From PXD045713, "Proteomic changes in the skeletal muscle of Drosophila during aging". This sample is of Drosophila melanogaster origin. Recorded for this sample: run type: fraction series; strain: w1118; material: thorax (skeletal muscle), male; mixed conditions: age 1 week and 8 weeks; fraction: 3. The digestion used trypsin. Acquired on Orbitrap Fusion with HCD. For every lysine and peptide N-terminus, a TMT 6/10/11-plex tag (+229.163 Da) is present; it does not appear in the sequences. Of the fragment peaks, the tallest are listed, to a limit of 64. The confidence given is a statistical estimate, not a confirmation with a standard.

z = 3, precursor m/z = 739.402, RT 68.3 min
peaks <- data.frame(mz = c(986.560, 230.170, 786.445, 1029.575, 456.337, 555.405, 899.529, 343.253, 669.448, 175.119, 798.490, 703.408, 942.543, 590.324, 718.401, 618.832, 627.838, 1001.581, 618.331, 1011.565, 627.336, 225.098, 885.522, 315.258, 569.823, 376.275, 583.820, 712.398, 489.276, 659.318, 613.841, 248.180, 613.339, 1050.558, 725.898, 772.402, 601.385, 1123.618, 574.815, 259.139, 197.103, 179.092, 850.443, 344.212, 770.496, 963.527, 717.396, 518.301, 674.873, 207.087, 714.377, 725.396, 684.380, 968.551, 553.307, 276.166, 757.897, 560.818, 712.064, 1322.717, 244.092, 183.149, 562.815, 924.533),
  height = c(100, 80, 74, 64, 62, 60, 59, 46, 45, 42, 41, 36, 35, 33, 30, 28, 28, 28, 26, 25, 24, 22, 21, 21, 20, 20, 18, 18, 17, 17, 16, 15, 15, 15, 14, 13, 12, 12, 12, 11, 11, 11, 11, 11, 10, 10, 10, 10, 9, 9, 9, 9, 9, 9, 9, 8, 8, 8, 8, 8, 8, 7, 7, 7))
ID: ILVNESGSHSLM[+15.9949]ITNVTR [secure]
Molecular formula: C91[13C]4H163N26[15N]O31S
Cleavages seen: 16 of 17
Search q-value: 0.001
Precursor neutral mass: 2215.184 Da
Peak assignments: 986.560 y9-CH4SO; 230.170 tag ion; 786.445 y7-CH4SO; 1029.575 b8; 456.337 b2; 555.405 b3; 899.529 y8-CH4SO; 343.253 b1; 669.448 b4; 175.119 y1; 798.490 b5; 703.408 y6; 942.543 b7; 590.324 y5; 618.832 b10-H2O^2 13C; 627.838 b10^2 13C; 1001.581 a8; 618.331 b10-H2O^2; 1011.565 b8-H2O; 627.336 b10^2; 225.098 int(SH); 885.522 b6; 315.258 a1; 583.820 b9^2; 489.276 y4; 1050.558 y9; 1123.618 y10-CH4SO; 574.815 b9-H2O^2; 259.139 y2-NH3; 197.103 int(SH-CO); 850.443 y7; 770.496 a5; 963.527 y8; 674.873 b11-H2O^2; 207.087 int(SH-H2O); 276.166 y2; 244.092 int(NE); 924.533 b7-H2O